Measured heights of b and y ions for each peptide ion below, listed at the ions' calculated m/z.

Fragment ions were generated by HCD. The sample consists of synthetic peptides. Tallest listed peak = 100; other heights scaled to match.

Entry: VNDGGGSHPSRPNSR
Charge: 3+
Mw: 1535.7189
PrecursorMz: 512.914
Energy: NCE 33
peakList:
- {mz: 175.119, intensity: 3, ion: "y1"}
- {mz: 214.119, intensity: 12, ion: "b2"}
- {mz: 262.151, intensity: 1, ion: "y2"}
- {mz: 329.146, intensity: 5, ion: "b3"}
- {mz: 358.694, intensity: 1, ion: "y6++"}
- {mz: 407.220, intensity: 16, ion: "y7++"}
- {mz: 473.247, intensity: 5, ion: "y4"}
- {mz: 475.749, intensity: 7, ion: "y8++"}
- {mz: 519.265, intensity: 5, ion: "y9++"}
- {mz: 547.776, intensity: 11, ion: "y10++"}
- {mz: 576.287, intensity: 26, ion: "y11++"}
- {mz: 604.798, intensity: 94, ion: "y12++"}
- {mz: 662.311, intensity: 100, ion: "y13++"}
- {mz: 719.333, intensity: 63, ion: "y14++"}
- {mz: 813.433, intensity: 2, ion: "y7"}

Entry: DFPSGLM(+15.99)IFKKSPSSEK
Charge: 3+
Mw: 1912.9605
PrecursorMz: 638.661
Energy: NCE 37
peakList:
- {mz: 147.113, intensity: 100, ion: "y1"}
- {mz: 263.103, intensity: 32, ion: "b2"}
- {mz: 363.187, intensity: 28, ion: "y3"}
- {mz: 450.219, intensity: 18, ion: "y4"}
- {mz: 519.285, intensity: 21, ion: "y9++"}
- {mz: 547.272, intensity: 90, ion: "y5"}
- {mz: 634.304, intensity: 87, ion: "y6"}
- {mz: 649.345, intensity: 13, ion: "y11++"}
- {mz: 734.397, intensity: 42, ion: "y13++"}
- {mz: 762.399, intensity: 74, ion: "y7"}
- {mz: 777.913, intensity: 85, ion: "y14++"}
- {mz: 826.440, intensity: 81, ion: "y15++"}
- {mz: 890.494, intensity: 59, ion: "y8"}
- {mz: 1037.563, intensity: 83, ion: "y9"}
- {mz: 1150.647, intensity: 28, ion: "y10"}

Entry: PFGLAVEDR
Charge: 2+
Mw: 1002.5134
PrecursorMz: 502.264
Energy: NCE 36
peakList:
- {mz: 175.119, intensity: 35, ion: "y1"}
- {mz: 245.128, intensity: 15, ion: "b2"}
- {mz: 290.146, intensity: 24, ion: "y2"}
- {mz: 302.150, intensity: 30, ion: "b3"}
- {mz: 415.234, intensity: 2, ion: "b4"}
- {mz: 419.188, intensity: 6, ion: "y3"}
- {mz: 486.271, intensity: 1, ion: "b5"}
- {mz: 518.257, intensity: 12, ion: "y4"}
- {mz: 589.294, intensity: 38, ion: "y5"}
- {mz: 702.378, intensity: 12, ion: "y6"}
- {mz: 759.400, intensity: 100, ion: "y7"}
- {mz: 906.468, intensity: 71, ion: "y8"}

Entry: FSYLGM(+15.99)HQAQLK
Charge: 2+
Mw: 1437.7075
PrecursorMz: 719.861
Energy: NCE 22
peakList:
- {mz: 147.113, intensity: 22, ion: "y1"}
- {mz: 260.197, intensity: 23, ion: "y2"}
- {mz: 398.171, intensity: 39, ion: "b3"}
- {mz: 459.293, intensity: 15, ion: "y4"}
- {mz: 521.279, intensity: 60, ion: "y9++"}
- {mz: 587.351, intensity: 17, ion: "y5"}
- {mz: 602.811, intensity: 100, ion: "y10++"}
- {mz: 646.327, intensity: 16, ion: "y11++"}
- {mz: 646.808, intensity: 23, ion: "b11++"}
- {mz: 724.410, intensity: 38, ion: "y6"}
- {mz: 852.371, intensity: 15, ion: "b7"}
- {mz: 928.467, intensity: 95, ion: "y8"}
- {mz: 980.429, intensity: 16, ion: "b8"}
- {mz: 1041.551, intensity: 20, ion: "y9"}
- {mz: 1051.467, intensity: 14, ion: "b9"}
- {mz: 1179.525, intensity: 22, ion: "b10"}
- {mz: 1292.609, intensity: 18, ion: "b11"}

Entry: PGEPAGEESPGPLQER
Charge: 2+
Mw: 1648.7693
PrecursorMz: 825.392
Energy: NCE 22
peakList:
- {mz: 155.081, intensity: 1, ion: "b2"}
- {mz: 175.119, intensity: 8, ion: "y1"}
- {mz: 284.124, intensity: 34, ion: "b3"}
- {mz: 304.162, intensity: 5, ion: "y2"}
- {mz: 381.177, intensity: 2, ion: "b4"}
- {mz: 432.220, intensity: 3, ion: "y3"}
- {mz: 452.214, intensity: 11, ion: "b5"}
- {mz: 509.235, intensity: 3, ion: "b6"}
- {mz: 638.278, intensity: 16, ion: "b7"}
- {mz: 683.833, intensity: 100, ion: "y13++"}
- {mz: 748.355, intensity: 11, ion: "y14++"}
- {mz: 767.321, intensity: 26, ion: "b8"}
- {mz: 796.431, intensity: 51, ion: "y7"}
- {mz: 854.353, intensity: 37, ion: "b9"}
- {mz: 883.463, intensity: 33, ion: "y8"}
- {mz: 1012.506, intensity: 17, ion: "y9"}
- {mz: 1141.548, intensity: 2, ion: "y10"}
- {mz: 1218.564, intensity: 3, ion: "b13"}
- {mz: 1366.660, intensity: 18, ion: "y13"}
- {mz: 1475.665, intensity: 5, ion: "b15"}

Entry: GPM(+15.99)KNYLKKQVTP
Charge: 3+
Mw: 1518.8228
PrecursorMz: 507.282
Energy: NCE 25
peakList:
- {mz: 116.071, intensity: 89, ion: "y1"}
- {mz: 155.081, intensity: 1, ion: "b2"}
- {mz: 217.118, intensity: 11, ion: "y2"}
- {mz: 302.117, intensity: 1, ion: "b3"}
- {mz: 350.721, intensity: 1, ion: "y6++"}
- {mz: 354.163, intensity: 2, ion: "b6++"}
- {mz: 407.263, intensity: 1, ion: "y7++"}
- {mz: 410.705, intensity: 3, ion: "b7++"}
- {mz: 430.212, intensity: 2, ion: "b4"}
- {mz: 444.245, intensity: 1, ion: "y4"}
- {mz: 474.752, intensity: 1, ion: "b8++"}
- {mz: 538.800, intensity: 1, ion: "b9++"}
- {mz: 544.255, intensity: 1, ion: "b5"}
- {mz: 545.816, intensity: 1, ion: "y9++"}
- {mz: 572.340, intensity: 1, ion: "y5"}
- {mz: 602.829, intensity: 3, ion: "b10++"}
- {mz: 609.864, intensity: 2, ion: "y10++"}
- {mz: 652.363, intensity: 15, ion: "b11++"}
- {mz: 683.382, intensity: 3, ion: "y11++"}
- {mz: 700.435, intensity: 2, ion: "y6"}
- {mz: 702.887, intensity: 100, ion: "b12++"}
- {mz: 707.318, intensity: 3, ion: "b6"}
- {mz: 813.519, intensity: 1, ion: "y7"}
- {mz: 820.402, intensity: 2, ion: "b7"}
- {mz: 948.497, intensity: 1, ion: "b8"}
- {mz: 976.583, intensity: 1, ion: "y8"}
- {mz: 1076.592, intensity: 1, ion: "b9"}

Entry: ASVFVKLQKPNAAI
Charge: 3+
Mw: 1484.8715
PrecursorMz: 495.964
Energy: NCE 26
peakList:
- {mz: 132.102, intensity: 12, ion: "y1"}
- {mz: 159.076, intensity: 20, ion: "b2"}
- {mz: 203.139, intensity: 3, ion: "y2"}
- {mz: 258.145, intensity: 3, ion: "b3"}
- {mz: 274.176, intensity: 1, ion: "y3"}
- {mz: 388.219, intensity: 1, ion: "y4"}
- {mz: 405.213, intensity: 2, ion: "b4"}
- {mz: 427.758, intensity: 1, ion: "y8++"}
- {mz: 437.263, intensity: 1, ion: "b8++"}
- {mz: 485.272, intensity: 5, ion: "y5"}
- {mz: 491.806, intensity: 13, ion: "y9++"}
- {mz: 504.282, intensity: 1, ion: "b5"}
- {mz: 541.340, intensity: 24, ion: "y10++"}
- {mz: 549.837, intensity: 5, ion: "b10++"}
- {mz: 606.859, intensity: 2, ion: "b11++"}
- {mz: 613.367, intensity: 5, ion: "y6"}
- {mz: 614.874, intensity: 100, ion: "y11++"}
- {mz: 642.377, intensity: 3, ion: "b12++"}
- {mz: 664.408, intensity: 63, ion: "y12++"}
- {mz: 677.896, intensity: 3, ion: "b13++"}
- {mz: 707.924, intensity: 25, ion: "y13++"}
- {mz: 741.425, intensity: 4, ion: "y7"}
- {mz: 745.461, intensity: 1, ion: "b7"}
- {mz: 854.509, intensity: 6, ion: "y8"}
- {mz: 873.519, intensity: 1, ion: "b8"}
- {mz: 982.604, intensity: 3, ion: "y9"}
- {mz: 1081.673, intensity: 1, ion: "y10"}
- {mz: 1098.667, intensity: 1, ion: "b10"}

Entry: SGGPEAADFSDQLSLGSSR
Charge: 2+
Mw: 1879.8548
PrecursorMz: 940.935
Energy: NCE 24
peakList:
- {mz: 175.119, intensity: 9, ion: "y1"}
- {mz: 202.082, intensity: 2, ion: "b3"}
- {mz: 262.151, intensity: 21, ion: "y2"}
- {mz: 299.135, intensity: 9, ion: "b4"}
- {mz: 349.183, intensity: 21, ion: "y3"}
- {mz: 406.204, intensity: 100, ion: "y4"}
- {mz: 428.178, intensity: 38, ion: "b5"}
- {mz: 499.215, intensity: 73, ion: "b6"}
- {mz: 519.289, intensity: 44, ion: "y5"}
- {mz: 570.252, intensity: 56, ion: "b7"}
- {mz: 606.321, intensity: 99, ion: "y6"}
- {mz: 685.279, intensity: 35, ion: "b8"}
- {mz: 719.405, intensity: 31, ion: "y7"}
- {mz: 832.347, intensity: 24, ion: "b9"}
- {mz: 840.397, intensity: 49, ion: "y16++"}
- {mz: 847.463, intensity: 30, ion: "y8"}
- {mz: 868.908, intensity: 33, ion: "y17++"}
- {mz: 897.419, intensity: 3, ion: "y18++"}
- {mz: 919.379, intensity: 9, ion: "b10"}
- {mz: 962.490, intensity: 32, ion: "y9"}
- {mz: 1034.406, intensity: 8, ion: "b11"}
- {mz: 1049.522, intensity: 78, ion: "y10"}
- {mz: 1162.465, intensity: 6, ion: "b12"}
- {mz: 1196.591, intensity: 56, ion: "y11"}
- {mz: 1275.549, intensity: 17, ion: "b13"}
- {mz: 1311.618, intensity: 96, ion: "y12"}
- {mz: 1362.581, intensity: 4, ion: "b14"}
- {mz: 1382.655, intensity: 98, ion: "y13"}
- {mz: 1453.692, intensity: 38, ion: "y14"}
- {mz: 1475.665, intensity: 6, ion: "b15"}
- {mz: 1532.686, intensity: 1, ion: "b16"}
- {mz: 1582.734, intensity: 5, ion: "y15"}

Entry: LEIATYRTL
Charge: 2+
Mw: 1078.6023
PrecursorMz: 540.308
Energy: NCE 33
peakList:
- {mz: 132.102, intensity: 1, ion: "y1"}
- {mz: 233.150, intensity: 2, ion: "y2"}
- {mz: 243.134, intensity: 91, ion: "b2"}
- {mz: 327.184, intensity: 1, ion: "y5++"}
- {mz: 356.218, intensity: 8, ion: "b3"}
- {mz: 362.703, intensity: 1, ion: "y6++"}
- {mz: 389.251, intensity: 5, ion: "y3"}
- {mz: 419.245, intensity: 1, ion: "y7++"}
- {mz: 427.255, intensity: 1, ion: "b4"}
- {mz: 552.314, intensity: 19, ion: "y4"}
- {mz: 653.362, intensity: 55, ion: "y5"}
- {mz: 724.399, intensity: 100, ion: "y6"}
- {mz: 837.483, intensity: 90, ion: "y7"}
- {mz: 847.467, intensity: 1, ion: "b7"}
- {mz: 948.515, intensity: 5, ion: "b8"}
- {mz: 966.525, intensity: 16, ion: "y8"}

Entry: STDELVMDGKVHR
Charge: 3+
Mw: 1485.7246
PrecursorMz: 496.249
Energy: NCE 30
peakList:
- {mz: 175.119, intensity: 22, ion: "y1"}
- {mz: 189.087, intensity: 43, ion: "b2"}
- {mz: 206.127, intensity: 1, ion: "y3++"}
- {mz: 270.174, intensity: 1, ion: "y4++"}
- {mz: 298.685, intensity: 23, ion: "y5++"}
- {mz: 304.114, intensity: 8, ion: "b3"}
- {mz: 312.178, intensity: 13, ion: "y2"}
- {mz: 356.198, intensity: 12, ion: "y6++"}
- {mz: 411.246, intensity: 21, ion: "y3"}
- {mz: 421.719, intensity: 40, ion: "y7++"}
- {mz: 433.157, intensity: 8, ion: "b4"}
- {mz: 471.253, intensity: 59, ion: "y8++"}
- {mz: 527.795, intensity: 49, ion: "y9++"}
- {mz: 539.341, intensity: 4, ion: "y4"}
- {mz: 546.241, intensity: 2, ion: "b5"}
- {mz: 588.284, intensity: 1, ion: "b11++"}
- {mz: 592.316, intensity: 35, ion: "y10++"}
- {mz: 596.363, intensity: 34, ion: "y5"}
- {mz: 645.309, intensity: 1, ion: "b6"}
- {mz: 649.830, intensity: 100, ion: "y11++"}
- {mz: 700.354, intensity: 11, ion: "y12++"}
- {mz: 711.390, intensity: 36, ion: "y6"}
- {mz: 776.349, intensity: 1, ion: "b7"}
- {mz: 842.430, intensity: 59, ion: "y7"}
- {mz: 941.499, intensity: 20, ion: "y8"}
- {mz: 1054.583, intensity: 3, ion: "y9"}